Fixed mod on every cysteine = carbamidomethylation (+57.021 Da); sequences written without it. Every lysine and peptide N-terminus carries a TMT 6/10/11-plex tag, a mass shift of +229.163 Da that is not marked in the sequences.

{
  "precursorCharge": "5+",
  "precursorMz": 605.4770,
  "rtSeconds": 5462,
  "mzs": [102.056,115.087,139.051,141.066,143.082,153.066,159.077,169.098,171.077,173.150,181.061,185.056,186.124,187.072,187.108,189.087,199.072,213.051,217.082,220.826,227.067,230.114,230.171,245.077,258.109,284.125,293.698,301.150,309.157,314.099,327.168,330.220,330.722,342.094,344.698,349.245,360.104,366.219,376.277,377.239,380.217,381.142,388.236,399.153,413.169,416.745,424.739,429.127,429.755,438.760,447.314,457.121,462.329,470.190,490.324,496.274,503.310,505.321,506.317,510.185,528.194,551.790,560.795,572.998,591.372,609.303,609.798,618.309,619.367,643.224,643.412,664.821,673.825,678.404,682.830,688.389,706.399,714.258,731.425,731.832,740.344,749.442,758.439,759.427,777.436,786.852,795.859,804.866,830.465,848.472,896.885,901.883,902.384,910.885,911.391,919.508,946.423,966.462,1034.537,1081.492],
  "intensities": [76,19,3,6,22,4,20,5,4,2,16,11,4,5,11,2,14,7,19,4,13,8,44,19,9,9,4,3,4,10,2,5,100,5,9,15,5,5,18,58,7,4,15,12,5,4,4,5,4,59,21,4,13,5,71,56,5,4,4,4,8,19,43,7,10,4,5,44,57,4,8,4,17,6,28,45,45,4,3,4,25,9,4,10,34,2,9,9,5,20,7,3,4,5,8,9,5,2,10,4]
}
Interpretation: FLESAAADVS[Phospho]DEDEDEDTDGRAK
Estimated probability: 99%
Lower-ranked matches: -
PTMs: phosphorylation on S10
Elemental formula: C116[13C]8H194N29[15N]2O54P
Precursor mass error: +5.0 ppm
Backbone bonds with an ion: 19 of 22
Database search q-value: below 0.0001
Species: Mus musculus
Neutral mass: 3022.349 Da
Assignments: 376.28 = y1; 447.31 = y2; 330.72 = y4^2; 388.24 = y5^2; 438.76 = y6^2; 496.27 = y7^2; 560.80 = y8^2; 618.31 = y9^2; 682.83 = y10^2; 740.34 = y11^2; 804.87 = y12^2; 377.24 = b1; 490.32 = b2; 619.37 = b3; 706.40 = b4; 777.44 = b5; 848.47 = b6; 919.51 = b7; 1034.54 = b8; 293.70 = y3-NH3^2; 643.41 = y4-NH3; 758.44 = y5-NH3; 429.76 = y6-H2O^2; 551.79 = y8-H2O^2; 609.30 = y9-H2O^2; 609.80 = y9-NH3^2; 673.83 = y10-H2O^2; 731.83 = y11-NH3^2; 795.86 = y12-H2O^2; 896.89 = y14-H3PO4^2; 946.42 = y15-H3PO4^2; 688.39 = b4-H2O; 759.43 = b5-H2O; 830.47 = b6-H2O; 349.25 = a1; 462.33 = a2; 591.37 = a3; 678.40 = a4; 749.44 = a5; 115.09 = int(AA-CO); 141.07 = int(SA-H2O); 143.08 = int(AA); 159.08 = int(SA); 187.07 = int(AD); 189.09 = int(ES-CO); 199.07 = int(ES-H2O); 217.08 = int(ES); 227.07 = int(DE-H2O); 230.11 = int(SAA); 245.08 = int(DE); 258.11 = int(AAD); 301.15 = int(SAAA); 342.09 = int(DED-H2O); 360.10 = int(DED); 102.06 = immonium E; 230.17 = tag ion

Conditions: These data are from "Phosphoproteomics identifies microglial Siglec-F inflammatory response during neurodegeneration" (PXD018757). The material is from Mus musculus. The sample: method: TMT labelled, phosphopeptide enrichment, LC-MS/MS. The proteins were cleaved with trypsin. Tandem mass spectra were obtained by HCD.